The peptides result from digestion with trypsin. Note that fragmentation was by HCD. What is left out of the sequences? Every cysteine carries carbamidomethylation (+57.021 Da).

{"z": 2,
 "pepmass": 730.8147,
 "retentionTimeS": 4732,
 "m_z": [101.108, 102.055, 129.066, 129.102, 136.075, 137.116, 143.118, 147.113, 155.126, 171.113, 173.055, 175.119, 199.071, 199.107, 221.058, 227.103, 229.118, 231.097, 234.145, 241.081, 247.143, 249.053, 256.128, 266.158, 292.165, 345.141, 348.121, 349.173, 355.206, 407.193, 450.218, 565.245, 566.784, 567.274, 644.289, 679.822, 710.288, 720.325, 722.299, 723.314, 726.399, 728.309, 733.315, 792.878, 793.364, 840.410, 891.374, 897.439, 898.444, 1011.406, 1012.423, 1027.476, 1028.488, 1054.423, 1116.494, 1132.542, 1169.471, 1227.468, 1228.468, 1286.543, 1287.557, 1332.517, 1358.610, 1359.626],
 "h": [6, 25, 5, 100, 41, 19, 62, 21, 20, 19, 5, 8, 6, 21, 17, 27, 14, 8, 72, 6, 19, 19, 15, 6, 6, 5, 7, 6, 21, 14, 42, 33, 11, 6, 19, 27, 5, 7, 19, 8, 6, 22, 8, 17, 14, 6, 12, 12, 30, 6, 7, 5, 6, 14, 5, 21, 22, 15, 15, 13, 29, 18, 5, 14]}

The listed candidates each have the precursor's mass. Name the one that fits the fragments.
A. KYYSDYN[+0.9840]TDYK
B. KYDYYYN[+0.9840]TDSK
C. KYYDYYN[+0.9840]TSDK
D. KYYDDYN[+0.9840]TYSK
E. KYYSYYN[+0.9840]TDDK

B - KYDYYYN[+0.9840]TDSK. Matches among the b and y ions: 4 for A, 15 for B, 11 for C, 7 for D and 4 for E.

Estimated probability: 0.99
Peak annotations: y1-H2O+ (129.102), y2+ (234.145), y4+ (450.218), imm Y (136.075), y5+ (565.245), y6+ (728.309), y9+ (1169.471), y1+ (147.113), parent-NH3++ (722.299), y10+ (1332.517), b9+ 13C (1228.468), b9+ (1227.468), y8+ (1054.423), b3+ (407.193), y7+ (891.374), b5+ (733.315), a1+ (101.108), y3+ (349.173), b7+ (1011.406), b2+ (292.165), y6-H2O+ (710.288)